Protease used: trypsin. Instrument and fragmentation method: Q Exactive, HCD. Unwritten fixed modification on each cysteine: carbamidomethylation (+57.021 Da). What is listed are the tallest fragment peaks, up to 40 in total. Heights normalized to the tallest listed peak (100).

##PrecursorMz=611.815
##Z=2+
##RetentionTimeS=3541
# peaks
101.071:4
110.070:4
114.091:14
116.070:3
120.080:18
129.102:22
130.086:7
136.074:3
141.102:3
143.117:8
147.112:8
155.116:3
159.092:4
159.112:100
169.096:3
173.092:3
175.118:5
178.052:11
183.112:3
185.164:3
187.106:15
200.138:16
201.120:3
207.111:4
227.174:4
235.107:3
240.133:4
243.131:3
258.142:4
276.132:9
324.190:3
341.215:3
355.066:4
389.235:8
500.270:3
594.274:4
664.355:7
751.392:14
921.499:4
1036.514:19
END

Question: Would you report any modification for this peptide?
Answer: None to report.

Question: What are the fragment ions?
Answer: 101.07 (imm. Q) | 120.08 (imm. F) | 129.10 (y1-H2O) | 130.09 (y1-NH3) | 147.11 (y1) | 159.11 (a2) | 169.10 (b2-H2O) | 183.11 (internal LS-H2O) | 187.11 (b2) | 201.12 (internal LS) | 207.11 (internal SF-CO) | 235.11 (internal SF) | 243.13 (internal LE) | 258.14 (y2-H2O) | 276.13 (internal FQ) | 389.24 (y3) | 500.27 (y4-NH3) | 664.36 (y5) | 751.39 (y6) | 921.50 (y8) | 1036.51 (y9)

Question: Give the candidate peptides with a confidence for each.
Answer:
1) SVDGLSFQLEK (confidence 99%)

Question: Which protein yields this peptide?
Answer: Oligopeptide ABC transporter ATP-binding protein (SCO5479, O86574), residues 43 to 53.

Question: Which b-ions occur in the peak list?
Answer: b2.

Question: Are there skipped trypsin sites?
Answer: The peptide contains none.